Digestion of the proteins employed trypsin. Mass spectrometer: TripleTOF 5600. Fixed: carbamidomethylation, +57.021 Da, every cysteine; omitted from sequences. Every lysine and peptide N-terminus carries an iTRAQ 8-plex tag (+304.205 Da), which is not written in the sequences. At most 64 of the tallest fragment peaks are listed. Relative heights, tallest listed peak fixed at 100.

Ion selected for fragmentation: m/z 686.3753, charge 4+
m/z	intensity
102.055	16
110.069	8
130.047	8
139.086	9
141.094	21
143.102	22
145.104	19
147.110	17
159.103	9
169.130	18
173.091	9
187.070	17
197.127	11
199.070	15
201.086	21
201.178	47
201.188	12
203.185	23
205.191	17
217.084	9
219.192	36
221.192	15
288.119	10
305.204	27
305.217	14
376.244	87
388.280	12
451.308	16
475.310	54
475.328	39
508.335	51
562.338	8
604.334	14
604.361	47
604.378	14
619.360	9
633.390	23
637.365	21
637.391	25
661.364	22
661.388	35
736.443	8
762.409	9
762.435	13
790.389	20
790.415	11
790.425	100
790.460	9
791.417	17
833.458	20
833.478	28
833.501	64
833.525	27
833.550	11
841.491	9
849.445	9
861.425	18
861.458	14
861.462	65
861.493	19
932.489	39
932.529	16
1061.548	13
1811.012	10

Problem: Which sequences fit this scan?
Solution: AVEGEAAESEAEKPVEGK, probability 0.99

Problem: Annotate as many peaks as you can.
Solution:
b5 790.425
b1 376.244
b6 861.462
y5 833.501
b2 475.310
y2 508.335
b3 604.361
b7 932.489
b4 661.388
y3 637.391
a4 633.390
internal EA 201.086
internal EG 187.070
imm(E) 102.055
y12-H2O(2+) 932.529
y11(3+) 604.334
b8 1061.548
a5 762.435
internal PV 197.127
internal AES 288.119
y11 1811.012
y3-H2O 619.360
y10(2+) 841.491
internal EA-CO 173.091
y4 736.443